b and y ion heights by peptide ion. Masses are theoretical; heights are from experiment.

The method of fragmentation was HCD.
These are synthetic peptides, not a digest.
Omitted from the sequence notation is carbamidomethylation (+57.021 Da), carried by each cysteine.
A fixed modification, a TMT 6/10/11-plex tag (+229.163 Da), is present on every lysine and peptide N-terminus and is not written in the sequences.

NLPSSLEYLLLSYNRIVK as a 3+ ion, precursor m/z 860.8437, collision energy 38
344.21=92.0 "b1"
376.28=40.0 "y1"
457.30=76.0 "b2"
475.34=20.0 "y2"
554.84=4.0 "y7^2+"
588.43=16.0 "y3"
611.38=4.0 "y8^2+"
667.92=8.0 "y9^2+"
724.46=8.0 "y10^2+"
728.41=12.0 "b5"
806.00=16.0 "y11^2+"
858.57=4.0 "y5"
870.52=8.0 "y12^2+"
927.06=8.0 "y13^2+"
970.54=40.0 "b7"
997.05=4.0 "b15^2+"
1014.09=12.0 "y15^2+"
1021.64=4.0 "y6"
1053.59=8.0 "b16^2+"
1062.62=100.0 "y16^2+"
1108.67=16.0 "y7"
1119.16=16.0 "y17^2+"
1133.60=16.0 "b8"
1221.75=16.0 "y8"
1246.69=12.0 "b9"
1334.84=12.0 "y9"
1359.77=4.0 "b10"
1447.92=4.0 "y10"

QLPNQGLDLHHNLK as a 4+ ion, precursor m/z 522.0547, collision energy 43
358.23=100.0 "b1"
370.73=21.0 "y4^2+"
376.28=28.0 "y1"
439.26=11.0 "y5^2+"
471.31=77.0 "b2"
489.36=17.0 "y2"
495.81=3.0 "y6^2+"
553.32=4.0 "y7^2+"
603.40=26.0 "y3"
638.37=4.0 "y9^2+"
682.41=5.0 "b4"
740.46=16.0 "y4"
877.52=2.0 "y5"

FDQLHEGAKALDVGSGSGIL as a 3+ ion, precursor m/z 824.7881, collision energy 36
132.10=7.1 "y1"
245.19=16.7 "y2"
377.24=11.9 "b1"
435.74=42.9 "b5^2+"
492.27=45.2 "b2"
500.26=33.3 "b6^2+"
528.77=26.2 "b7^2+"
564.29=11.9 "b8^2+"
620.32=47.6 "b3"
689.38=57.1 "y8"
733.41=71.4 "b4"
742.92=38.1 "b9^2+"
778.44=33.3 "b10^2+"
834.98=26.2 "b11^2+"
870.47=19.0 "b5"
892.49=100.0 "b12^2+"
942.03=19.0 "b13^2+"
970.54=14.3 "b14^2+"
999.51=11.9 "b6"
1014.05=7.1 "b15^2+"
1042.56=7.1 "b16^2+"
1086.08=7.1 "b17^2+"
1114.59=26.2 "b18^2+"

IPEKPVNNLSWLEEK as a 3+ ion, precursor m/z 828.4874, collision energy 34
343.25=100.0 "b1"
376.28=54.0 "y1"
463.81=19.0 "b4^2+"
505.32=26.0 "y2"
561.87=12.0 "b6^2+"
569.35=7.0 "b3"
618.89=14.0 "b7^2+"
634.36=37.0 "y3"
675.91=39.0 "b8^2+"
732.45=22.0 "b9^2+"
747.45=35.0 "y4"
775.97=30.0 "b10^2+"
869.01=8.0 "b11^2+"
925.55=6.0 "b12^2+"
926.61=6.0 "b4"
933.52=19.0 "y5"
958.06=11.0 "y12^2+"
990.07=8.0 "b13^2+"
1020.56=21.0 "y6"
1071.10=58.0 "y14^2+"
1133.64=7.0 "y7"
1361.73=4.0 "y9"
1557.85=5.0 "y11"

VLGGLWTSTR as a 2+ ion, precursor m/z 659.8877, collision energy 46
175.12=75.0 "y1"
276.17=15.0 "y2"
329.24=76.0 "b1"
363.20=13.0 "y3"
442.32=26.0 "b2"
464.25=10.0 "y4"
499.34=24.0 "b3"
556.37=100.0 "b4"
650.33=8.0 "y5"
669.45=61.0 "b5"
763.41=2.0 "y6"
820.43=4.0 "y7"
855.53=7.0 "b6"
877.45=15.0 "y8"
956.58=2.0 "b7"
990.54=17.0 "y9"